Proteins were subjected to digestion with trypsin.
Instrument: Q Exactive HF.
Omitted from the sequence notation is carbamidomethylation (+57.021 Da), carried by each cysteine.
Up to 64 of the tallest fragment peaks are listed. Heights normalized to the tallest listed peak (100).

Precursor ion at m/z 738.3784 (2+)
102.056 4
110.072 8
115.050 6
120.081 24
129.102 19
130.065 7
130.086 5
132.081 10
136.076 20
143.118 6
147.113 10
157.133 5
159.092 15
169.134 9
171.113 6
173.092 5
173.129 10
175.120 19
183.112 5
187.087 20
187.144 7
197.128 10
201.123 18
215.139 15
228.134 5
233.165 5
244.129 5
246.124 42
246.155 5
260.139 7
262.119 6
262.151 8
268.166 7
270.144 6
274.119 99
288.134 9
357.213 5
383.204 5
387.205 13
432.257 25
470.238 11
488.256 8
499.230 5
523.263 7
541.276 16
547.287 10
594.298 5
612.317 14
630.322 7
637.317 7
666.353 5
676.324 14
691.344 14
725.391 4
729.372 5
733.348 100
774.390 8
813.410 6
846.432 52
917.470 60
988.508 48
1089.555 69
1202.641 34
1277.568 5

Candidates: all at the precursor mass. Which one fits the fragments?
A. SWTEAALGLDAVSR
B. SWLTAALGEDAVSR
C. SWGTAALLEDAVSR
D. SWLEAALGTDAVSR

B (SWLTAALGEDAVSR).

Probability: 0.99
Ions assigned: 102.056 immonium E | 143.118 internal LG-CO | 159.092 immonium W | 171.113 internal LG | 173.092 internal TA | 175.120 y1 | 187.144 internal LT-CO | 197.128 internal LT-H2O | 215.139 internal LT | 244.129 internal TAA | 246.124 a2 | 262.151 y2 | 274.119 b2 | 357.213 internal LTAA | 387.205 b3 | 432.257 y4 | 470.238 b4-H2O | 488.256 b4 | 541.276 b5-H2O | 547.287 y5 | 612.317 b6-H2O | 630.322 b6 | 676.324 y6 | 729.372 prec-H2O++ | 733.348 y7 | 846.432 y8 | 917.470 y9 | 988.508 y10 | 1089.555 y11 | 1202.641 y12